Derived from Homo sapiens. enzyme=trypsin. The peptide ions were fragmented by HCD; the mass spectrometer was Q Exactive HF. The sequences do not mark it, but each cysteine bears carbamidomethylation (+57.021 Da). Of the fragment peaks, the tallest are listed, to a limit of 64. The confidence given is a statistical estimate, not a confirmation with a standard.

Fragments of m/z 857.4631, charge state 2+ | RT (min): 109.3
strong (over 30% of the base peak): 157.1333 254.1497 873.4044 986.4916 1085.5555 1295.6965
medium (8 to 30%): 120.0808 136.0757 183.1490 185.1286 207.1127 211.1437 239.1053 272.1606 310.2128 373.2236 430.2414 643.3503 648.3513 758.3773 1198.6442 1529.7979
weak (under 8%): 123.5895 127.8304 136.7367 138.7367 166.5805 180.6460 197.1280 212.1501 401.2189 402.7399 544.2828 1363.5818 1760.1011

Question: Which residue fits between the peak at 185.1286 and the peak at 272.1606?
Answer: The difference is 87.0320, which corresponds to serine (S), residue mass 87.0320.

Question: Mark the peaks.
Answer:
1295.6965  y12
986.4916  y9
254.1497  b3-18
157.1333  a2
1085.5555  y10
873.4044  y8
211.1437  int. PL
183.1490  int. PL-28
758.3773  y7
272.1606  b3
643.3503  y6
120.0808  imm(F)
185.1286  b2
430.2414  y4
1198.6442  y11
648.3513  y12^2
310.2128  int. PLV
1529.7979  y14
401.2189  b4-18
544.2828  y5

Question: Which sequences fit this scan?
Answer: AISFPLVLDDVNPSAR
Estimated confidence: almost certain, 99%

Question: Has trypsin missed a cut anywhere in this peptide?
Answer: None present.